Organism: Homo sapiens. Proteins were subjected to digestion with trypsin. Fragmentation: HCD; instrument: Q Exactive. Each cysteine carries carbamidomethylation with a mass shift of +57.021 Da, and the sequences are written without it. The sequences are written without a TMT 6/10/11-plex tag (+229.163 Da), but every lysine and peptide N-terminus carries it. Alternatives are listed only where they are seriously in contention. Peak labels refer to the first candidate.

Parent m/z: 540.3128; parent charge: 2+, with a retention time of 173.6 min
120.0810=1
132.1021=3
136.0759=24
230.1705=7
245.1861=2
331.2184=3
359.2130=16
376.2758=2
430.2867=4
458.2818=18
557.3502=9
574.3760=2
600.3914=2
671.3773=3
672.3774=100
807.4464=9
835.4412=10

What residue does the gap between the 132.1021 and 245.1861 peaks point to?
A difference of 113.0840 is observed; it matches leucine or isoleucine (L/I), residue mass 113.0841.

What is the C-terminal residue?
Leucine or isoleucine, symbol L/I.

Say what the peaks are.
  132.1021 y1
  245.1861 y2
  359.2130 b1
  458.2818 b2
  557.3502 b3
  672.3774 b4
  835.4412 b5
  331.2184 a1
  430.2867 a2
  807.4464 a5
  136.0759 imm Y
  230.1705 whole tag

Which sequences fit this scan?
EVVDYII 0.99

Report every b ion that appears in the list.
b1, b2, b3, b4 and b5.

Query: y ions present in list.
y1 and y2.

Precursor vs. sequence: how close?
Against the calculated m/z of 540.3129, the error is -0.2 ppm.